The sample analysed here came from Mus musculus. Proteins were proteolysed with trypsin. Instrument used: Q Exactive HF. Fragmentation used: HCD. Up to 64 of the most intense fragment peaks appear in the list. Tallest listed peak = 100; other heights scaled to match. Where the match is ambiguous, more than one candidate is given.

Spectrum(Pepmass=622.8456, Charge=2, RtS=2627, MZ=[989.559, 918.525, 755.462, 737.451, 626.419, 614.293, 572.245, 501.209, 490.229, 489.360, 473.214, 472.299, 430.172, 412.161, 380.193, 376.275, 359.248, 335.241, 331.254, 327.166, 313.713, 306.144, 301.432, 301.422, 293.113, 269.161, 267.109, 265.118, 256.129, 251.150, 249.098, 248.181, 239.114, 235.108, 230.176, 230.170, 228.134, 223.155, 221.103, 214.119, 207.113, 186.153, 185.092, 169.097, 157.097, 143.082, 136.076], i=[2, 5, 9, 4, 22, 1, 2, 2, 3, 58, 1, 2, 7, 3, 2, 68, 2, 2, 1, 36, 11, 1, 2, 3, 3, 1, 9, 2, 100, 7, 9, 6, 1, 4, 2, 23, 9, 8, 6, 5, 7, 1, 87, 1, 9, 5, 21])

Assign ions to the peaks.
376.275: y1 +K(+229.16), 489.360: y2 +L, 626.419: y3 +H, 755.462: y4 +E, 918.525: y5 +Y, 989.559: y6 +A, 185.092: b2 +(+42.01)-AA, 256.129: b3 +A, 327.166: b4 +A, 490.229: b5 +Y, 359.248: y1-NH3, 737.451: y4-H2O, 157.097: a2, 228.134: a3, 143.082: internal-AA, 207.113: internal-AY-CO, 214.119: internal-AAA, 223.155: internal-HL-CO, 235.108: internal-AY, 239.114: internal-EH-CO, 249.098: internal-EH-H2O, 251.150: internal-HL, 265.118: internal-YE-CO, 267.109: internal-EH, 293.113: internal-YE, 306.144: internal-AAY, 380.193: internal-EHL, 412.161: internal-YEH-H2O, 430.172: internal-YEH, 501.209: internal-AYEH, 136.076: imm Y, 230.170: tag ion

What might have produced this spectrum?
1. (+42.01)-AAAAYEHLK(+229.16), probability 99%

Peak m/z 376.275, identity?
The peak at m/z 376.275 comes from y1, that is, the last residue (K), charge 1+.

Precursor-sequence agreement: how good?
That is an error of +0.2 ppm, since the calculated m/z is 622.8455.